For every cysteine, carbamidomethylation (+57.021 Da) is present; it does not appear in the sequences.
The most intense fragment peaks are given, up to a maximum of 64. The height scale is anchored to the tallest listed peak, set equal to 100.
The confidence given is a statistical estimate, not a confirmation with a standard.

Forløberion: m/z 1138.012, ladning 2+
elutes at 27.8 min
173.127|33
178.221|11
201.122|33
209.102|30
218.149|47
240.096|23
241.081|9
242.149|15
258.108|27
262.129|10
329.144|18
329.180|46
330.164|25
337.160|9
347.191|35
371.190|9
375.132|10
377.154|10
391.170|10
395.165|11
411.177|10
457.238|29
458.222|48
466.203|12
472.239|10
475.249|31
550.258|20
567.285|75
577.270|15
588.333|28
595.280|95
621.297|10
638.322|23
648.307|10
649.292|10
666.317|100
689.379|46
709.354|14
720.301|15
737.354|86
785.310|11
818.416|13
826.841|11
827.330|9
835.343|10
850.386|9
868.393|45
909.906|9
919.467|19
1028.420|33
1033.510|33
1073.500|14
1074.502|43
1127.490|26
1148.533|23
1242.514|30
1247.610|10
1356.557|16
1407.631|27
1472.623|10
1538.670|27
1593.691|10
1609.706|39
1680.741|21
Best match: SLEQHAAMCVDNTETLQEAK [0.99]
Modifications: only the fixed ones; Chemical formula: C92H151N27O36S2; Monoisotopic mass: 2274.0256 Da; Intensity explained: 89%; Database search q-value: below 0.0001; Protein match: Type III restriction enzyme, res subunit (Fjoh_2849, A5FG06); Precursor neutral mass: 2274.009 Da; Order taken from the database: S1-L2, A19-K20
Assignments:
| m/z | ion |
|---|---|
| 218.149 | y2 |
| 347.191 | y3 |
| 475.249 | y4 |
| 588.333 | y5 |
| 689.379 | y6 |
| 818.416 | y7 |
| 919.467 | y8 |
| 1033.510 | y9 |
| 1148.533 | y10 |
| 1247.610 | y11 |
| 1407.631 | y12 |
| 1538.670 | y13 |
| 1609.706 | y14 |
| 1680.741 | y15 |
| 201.122 | b2 |
| 330.164 | b3 |
| 458.222 | b4 |
| 595.280 | b5 |
| 666.317 | b6 |
| 737.354 | b7 |
| 868.393 | b8 |
| 1028.420 | b9 |
| 1127.490 | b10 |
| 1242.514 | b11 |
| 1356.557 | b12 |
| 329.180 | y3-H2O |
| 457.238 | y4-H2O |
| 577.270 | b5-H2O |
| 648.307 | b6-H2O |
| 649.292 | b6-NH3 |
| 850.386 | b8-H2O |
| 720.301 | b13-H2O^2+ |
| 785.310 | b14-NH3^2+ |
| 835.343 | b15-H2O^2+ |
| 173.127 | a2 |
| 567.285 | a5 |
| 638.322 | a6 |
| 709.354 | a7 |
| 209.102 | internal HA |
| 240.096 | internal EQ-H2O |
| 242.149 | internal LQ |
| 258.108 | internal EQ |
| 329.144 | internal VDN |
| 337.160 | internal QHA |
| 371.190 | internal LEQ |
| 375.132 | internal CVD |
| 377.154 | internal EQH-H2O |
| 395.165 | internal EQH |
| 411.177 | internal HAAM |
| 466.203 | internal EQHA |
| 472.239 | internal ETLQ |

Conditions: The biological material was derived from Flavobacterium johnsoniae UW101. Conditions of this sample: strain: UW101; material: soluble fraction; extract: SDS-PAGE gel bands, trypsin digest. The proteins had been digested by trypsin. Measured on Orbitrap Fusion Lumos.